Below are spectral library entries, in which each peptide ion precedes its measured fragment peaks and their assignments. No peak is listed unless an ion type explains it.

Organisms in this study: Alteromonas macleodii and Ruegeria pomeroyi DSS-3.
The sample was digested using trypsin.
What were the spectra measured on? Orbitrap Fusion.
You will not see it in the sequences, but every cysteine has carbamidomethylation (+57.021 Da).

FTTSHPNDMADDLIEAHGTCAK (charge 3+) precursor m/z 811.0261
mz[212.101]=69 "int. PN"
mz[218.149]=148 "y2"
mz[221.128]=204 "a2"
mz[225.098]=67 "int. SH"
mz[227.174]=57 "int. LI"
mz[231.112]=75 "b2-H2O"
mz[249.122]=182 "b2"
mz[302.097]=74 "int. ADD"
mz[327.129]=260 "int. PND"
mz[337.156]=296 "y6 2+"
mz[372.676]=172 "y7 2+"
mz[378.180]=228 "y3"
mz[479.226]=194 "y4"
mz[493.739]=174 "y9 2+"
mz[536.248]=840 "y5"
mz[546.270]=384 "a5"
mz[550.285]=75 "y10 2+"
mz[551.733]=75 "b10 2+"
mz[556.251]=291 "b5-H2O"
mz[574.259]=301 "b5"
mz[655.302]=60 "y6-H2O"
mz[657.755]=66 "b12-H2O 2+"
mz[658.241]=66 "b12-NH3 2+"
mz[666.757]=285 "b12 2+"
mz[673.306]=940 "y6"
mz[744.343]=702 "y7"
mz[805.350]=175 "precursor-NH3 3+"
mz[855.380]=245 "y8-H2O"
mz[856.370]=61 "y8-NH3"
mz[873.387]=999 "y8"
mz[900.390]=307 "b8"
mz[929.411]=401 "y17 2+"
mz[968.460]=81 "y9-H2O"
mz[986.471]=539 "y9"
mz[1031.424]=174 "b9"
mz[1099.545]=160 "y10"
mz[1214.585]=61 "y11"
mz[1217.487]=59 "b11"
mz[1329.603]=138 "y12"
mz[1332.512]=802 "b12"
mz[1445.601]=440 "b13"
Estimated confidence: 0.99

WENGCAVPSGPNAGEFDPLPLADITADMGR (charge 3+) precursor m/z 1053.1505
mz[159.091]=80 "W immonium"
mz[175.119]=69 "y1"
mz[183.149]=280 "int. PL-CO"
mz[211.144]=169 "int. PL"
mz[232.140]=55 "y2"
mz[282.181]=68 "int. PLA"
mz[289.096]=40 "int. GCA"
mz[316.128]=58 "b2"
mz[332.102]=58 "int. NGC"
mz[340.160]=43 "int. GPNA"
mz[363.181]=388 "y3"
mz[397.209]=146 "int. PLAD"
mz[403.140]=46 "int. NGCA"
mz[430.172]=47 "b3"
mz[453.210]=68 "int. PSGPN"
mz[478.208]=99 "y4"
mz[524.246]=148 "int. PSGPNA"
mz[549.246]=88 "y5"
mz[580.293]=273 "y11 2+"
mz[650.292]=211 "y6"
mz[701.239]=59 "b6-NH3"
mz[718.260]=49 "b6"
mz[763.377]=238 "y7"
mz[789.333]=93 "a7"
mz[799.320]=60 "b7-H2O"
mz[800.304]=222 "b7-NH3"
mz[817.330]=177 "b7"
mz[878.403]=199 "y8"
mz[949.439]=289 "y9"
mz[1062.522]=85 "y10"
mz[1159.577]=999 "y11"
mz[1171.060]=168 "y23 2+"
mz[1171.561]=285 "y23 2+ M+1"
mz[1272.662]=49 "y12"
mz[1369.715]=717 "y13"
mz[1484.737]=123 "y14"
mz[1631.817]=96 "y15"
mz[1817.872]=67 "y17"
Estimated confidence: 0.99

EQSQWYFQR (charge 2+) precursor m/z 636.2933
mz[158.092]=60 "y1-NH3"
mz[159.091]=112 "W immonium"
mz[175.119]=491 "y1"
mz[198.087]=67 "int. QS-H2O"
mz[216.098]=344 "int. QS"
mz[240.097]=784 "b2-H2O"
mz[241.080]=112 "b2-NH3"
mz[258.108]=220 "b2"
mz[276.134]=60 "int. FQ"
mz[283.143]=51 "int. YF-CO"
mz[286.150]=145 "y2-NH3"
mz[303.177]=290 "y2"
mz[311.136]=54 "int. YF"
mz[326.145]=206 "int. QSQ-H2O"
mz[327.128]=267 "b3-H2O"
mz[344.156]=122 "int. QSQ"
mz[402.178]=69 "int. SQW"
mz[433.220]=128 "y3-NH3"
mz[450.245]=680 "y3"
mz[455.189]=88 "b4-H2O"
mz[596.281]=95 "y4-NH3"
mz[613.308]=957 "y4"
mz[641.266]=165 "b5-H2O"
mz[782.364]=84 "y5-NH3"
mz[799.386]=999 "y5"
mz[910.422]=165 "y6-NH3"
mz[927.446]=245 "y6"
mz[997.453]=79 "y7-NH3"
mz[1014.477]=866 "y7"
Estimated confidence: 0.99